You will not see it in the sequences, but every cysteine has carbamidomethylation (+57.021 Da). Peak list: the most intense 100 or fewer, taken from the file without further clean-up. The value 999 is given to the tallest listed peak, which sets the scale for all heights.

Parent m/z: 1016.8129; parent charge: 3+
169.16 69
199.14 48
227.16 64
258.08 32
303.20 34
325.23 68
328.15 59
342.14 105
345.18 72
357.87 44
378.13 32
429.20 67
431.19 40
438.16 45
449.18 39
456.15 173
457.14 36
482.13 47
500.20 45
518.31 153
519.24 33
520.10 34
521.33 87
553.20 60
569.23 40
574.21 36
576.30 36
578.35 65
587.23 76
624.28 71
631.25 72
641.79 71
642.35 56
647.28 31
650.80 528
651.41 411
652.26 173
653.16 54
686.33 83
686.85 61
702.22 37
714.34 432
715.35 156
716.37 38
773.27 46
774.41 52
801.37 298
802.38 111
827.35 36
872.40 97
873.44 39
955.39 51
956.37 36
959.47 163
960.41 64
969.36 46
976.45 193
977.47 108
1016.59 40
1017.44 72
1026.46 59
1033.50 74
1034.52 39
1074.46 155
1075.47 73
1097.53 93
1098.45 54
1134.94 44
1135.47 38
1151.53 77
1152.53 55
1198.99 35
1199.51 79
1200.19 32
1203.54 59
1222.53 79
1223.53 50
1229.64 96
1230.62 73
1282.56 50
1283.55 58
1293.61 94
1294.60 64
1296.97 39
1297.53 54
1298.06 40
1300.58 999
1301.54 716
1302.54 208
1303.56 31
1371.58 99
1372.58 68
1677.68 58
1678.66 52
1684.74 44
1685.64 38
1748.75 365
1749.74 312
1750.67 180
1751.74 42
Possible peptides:
#1 [-17.0265]-QSEQPVKPVGPVM[+15.9949]DDAAPEDSASPVSQQR (prob. 0.99)
Formula: C127H202N36O49S; Intensity explained: 63%; Cleavages seen: 20 of 28; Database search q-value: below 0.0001; Measured neutral mass: 3047.417 Da; Order taken from the database: Q1-S2, P8-V9, P11-V12, M13-A16, P24-V25, Q28-R29
Peak identities: 303.20 = y2 | 431.19 = y3 | 518.31 = y4 | 714.34 = y6 | 801.37 = y7 | 872.40 = y8 | 959.47 = y9 | 1074.46 = y10 | 1203.54 = y11 | 1300.58 = y12 | 650.80 = y12^2 | 1371.58 = y13 | 686.33 = y13^2 | 1134.94 = y22^2 | 1198.99 = y23^2 | 199.14 = b2 | 328.15 = b3 | 456.15 = b4 | 553.20 = b5 | 976.45 = b9 | 1033.50 = b10 | 1229.64 = b12 | 1677.68 = b16 | 1748.75 = b17 | 500.20 = y4-H2O | 1282.56 = y12-H2O | 1283.55 = y12-NH3 | 438.16 = b4-H2O | 624.28 = a6 | 457.14 = b4 13C | 519.24 = y4 13C | 715.35 = y6 13C | 802.38 = y7 13C | 873.44 = y8 13C | 960.41 = y9 13C | 977.47 = b9 13C | 1034.52 = b10 13C | 1075.47 = y10 13C | 1230.62 = b12 13C | 1301.54 = y12 13C | 1372.58 = y13 13C | 1678.66 = b16 13C | 1749.74 = b17 13C

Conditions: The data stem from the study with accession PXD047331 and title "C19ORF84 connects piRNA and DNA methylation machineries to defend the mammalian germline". Sample source (organism): Mus musculus. The sample was digested using trypsin. Fragmentation: HCD; instrument: Orbitrap Fusion Lumos. Fragment m/z values are accurate only to about 0.5.